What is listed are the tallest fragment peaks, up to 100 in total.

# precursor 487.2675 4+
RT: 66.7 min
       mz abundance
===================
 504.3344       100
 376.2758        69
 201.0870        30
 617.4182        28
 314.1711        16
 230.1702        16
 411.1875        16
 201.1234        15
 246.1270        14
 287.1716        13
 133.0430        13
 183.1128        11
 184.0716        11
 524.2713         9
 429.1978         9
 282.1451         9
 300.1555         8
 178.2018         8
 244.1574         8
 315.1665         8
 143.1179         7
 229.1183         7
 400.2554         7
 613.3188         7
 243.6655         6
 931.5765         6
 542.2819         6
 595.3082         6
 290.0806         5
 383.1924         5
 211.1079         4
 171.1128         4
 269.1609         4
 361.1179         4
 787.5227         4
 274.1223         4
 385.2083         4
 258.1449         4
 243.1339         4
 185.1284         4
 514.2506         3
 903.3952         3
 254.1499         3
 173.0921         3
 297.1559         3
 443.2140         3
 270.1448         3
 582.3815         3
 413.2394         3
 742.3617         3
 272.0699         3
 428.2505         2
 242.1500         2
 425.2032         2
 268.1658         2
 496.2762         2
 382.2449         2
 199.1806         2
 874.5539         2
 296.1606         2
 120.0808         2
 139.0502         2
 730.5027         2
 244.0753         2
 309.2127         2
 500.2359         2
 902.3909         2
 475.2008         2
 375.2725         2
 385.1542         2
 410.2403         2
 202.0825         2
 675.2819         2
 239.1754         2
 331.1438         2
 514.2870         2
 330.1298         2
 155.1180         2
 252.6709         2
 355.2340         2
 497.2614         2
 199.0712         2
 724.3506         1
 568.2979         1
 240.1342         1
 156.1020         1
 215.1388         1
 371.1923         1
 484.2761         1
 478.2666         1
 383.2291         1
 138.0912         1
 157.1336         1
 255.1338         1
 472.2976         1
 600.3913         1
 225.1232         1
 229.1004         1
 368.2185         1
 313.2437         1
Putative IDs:
* EVAELAEC(cam)IGSGLIQK(tmt) - firm, 99%
Molecular formula: C81[13C]4H145N20[15N]O28S; Calculated monoisotopic mass: 1945.0393 Da; Precursor error: +0.8 ppm; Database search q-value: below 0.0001; Species: Mus musculus; Measured neutral mass: 1945.041 Da
Interpreted peaks:
mz,ion
133.0430,C(cam) immonium
143.1179,VA-CO internal
157.1336,LA-CO internal
171.1128,VA internal
173.0921,AE-CO internal
184.0716,GSG-H2O internal
185.1284,LA internal
201.0870,AE internal
201.1234,a2
202.0825,GSG internal
211.1079,b2-H2O
215.1388,EL-CO internal
225.1232,EL-H2O internal
229.1183,b2
230.1702,intact tag
240.1342,IGS-H2O internal
242.1500,IQ internal
243.1339,EL internal
244.1574,y2-NH3^2
246.1270,C(cam)I-CO internal
252.6709,y2^2
258.1449,IGS internal
272.0699,EC(cam)-H2O internal
274.1223,C(cam)I internal
282.1451,b3-H2O
290.0806,EC(cam) internal
296.1606,AEL-H2O internal
300.1555,b3
309.2127,y3^2
314.1711,AEL internal
315.1665,IGSG internal
331.1438,C(cam)IG internal
355.2340,LIQ internal
361.1179,AEC(cam) internal
376.2758,y1
385.2083,AELA internal
411.1875,b4-H2O
413.2394,VAEL internal
429.1978,b4
443.2140,ELAE internal
504.3344,y2
514.2870,a5
524.2713,b5-H2O
542.2819,b5
595.3082,b6-H2O
600.3913,y3-NH3
613.3188,b6
617.4182,y3
724.3506,b7-H2O
730.5027,y4
742.3617,b7
787.5227,y5
874.5539,y6
902.3909,b8
931.5765,y7

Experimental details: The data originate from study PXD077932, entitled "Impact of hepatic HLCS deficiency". Species: Mus musculus. Recorded for this sample: run type: fraction series; material: liver; genotype: Hlcs floxed; time: 24 h fasted; tmt mix: eGFP-injected control and iCre-injected Hlcs liver knockout; fraction: 13. The digestion used trypsin. Instrument: Orbitrap Fusion Lumos, HCD.